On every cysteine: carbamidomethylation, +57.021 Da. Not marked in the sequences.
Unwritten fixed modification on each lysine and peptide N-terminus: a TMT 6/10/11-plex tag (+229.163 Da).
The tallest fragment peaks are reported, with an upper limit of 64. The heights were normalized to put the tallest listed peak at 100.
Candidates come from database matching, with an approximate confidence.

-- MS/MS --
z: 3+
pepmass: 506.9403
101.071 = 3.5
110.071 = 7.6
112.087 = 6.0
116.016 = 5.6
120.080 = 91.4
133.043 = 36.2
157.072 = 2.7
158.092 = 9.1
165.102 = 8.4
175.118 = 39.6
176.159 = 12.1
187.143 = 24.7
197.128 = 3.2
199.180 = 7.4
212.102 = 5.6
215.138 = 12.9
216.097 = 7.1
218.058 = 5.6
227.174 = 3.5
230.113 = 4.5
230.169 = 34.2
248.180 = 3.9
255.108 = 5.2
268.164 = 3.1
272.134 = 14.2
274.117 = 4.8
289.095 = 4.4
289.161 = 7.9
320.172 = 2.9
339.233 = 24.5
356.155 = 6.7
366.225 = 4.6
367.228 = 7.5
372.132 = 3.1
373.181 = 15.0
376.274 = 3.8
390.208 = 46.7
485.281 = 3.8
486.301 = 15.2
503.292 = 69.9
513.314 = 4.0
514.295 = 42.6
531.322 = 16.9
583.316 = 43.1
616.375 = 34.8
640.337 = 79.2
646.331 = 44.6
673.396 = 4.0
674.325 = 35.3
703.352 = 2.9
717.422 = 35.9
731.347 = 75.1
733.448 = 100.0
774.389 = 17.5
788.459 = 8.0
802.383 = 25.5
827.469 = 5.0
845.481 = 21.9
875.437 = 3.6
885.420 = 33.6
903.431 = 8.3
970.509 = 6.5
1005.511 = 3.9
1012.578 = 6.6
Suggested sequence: HFCGATLITNR
How sure: high
Competing matches: -
PTMs: only the fixed ones | Elemental formula: C63[13C]4H108N19[15N]O18S | Theoretical neutral mass: 1517.7976 Da | Mass error: +1.0 ppm | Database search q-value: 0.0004 | Protein match: Peptidase S1 domain-containing protein (NEMVEDRAFT_v1g164017, A7RXZ9) | Residues: 10-20 | Taxon: Nematostella vectensis | Order taken from the database: none
Peak assignments: [(110.071, "H immonium"), (112.087, "R-NH3 immonium"), (120.080, "F immonium"), (133.043, "C(cam) immonium"), (158.092, "y1-NH3"), (175.118, "y1"), (187.143, "int TL-CO"), (197.128, "int TL-H2O"), (199.180, "int LI-CO"), (212.102, "int GAT-H2O"), (215.138, "int TL"), (216.097, "int TN"), (218.058, "int CG"), (227.174, "int LI"), (230.113, "int GAT"), (230.169, "tag ion"), (272.134, "y2-NH3"), (289.095, "int CGA"), (289.161, "y2"), (339.233, "a1"), (367.228, "b1"), (373.181, "y3-NH3"), (390.208, "y3"), (485.281, "y4-H2O"), (486.301, "a2"), (503.292, "y4"), (514.295, "b2"), (616.375, "y5"), (646.331, "a3"), (674.325, "b3"), (703.352, "a4"), (717.422, "y6"), (731.347, "b4"), (774.389, "a5"), (788.459, "y7"), (802.383, "b5"), (827.469, "y8-H2O"), (845.481, "y8"), (875.437, "a6"), (885.420, "b6-H2O"), (903.431, "b6"), (1005.511, "y9")]

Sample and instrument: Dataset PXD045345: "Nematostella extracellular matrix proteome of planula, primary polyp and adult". The origin of the sample is Nematostella vectensis. Recorded for this sample: material: decellularized mesoglea (extracellular matrix). Digestion enzyme: trypsin. Recorded on Q Exactive.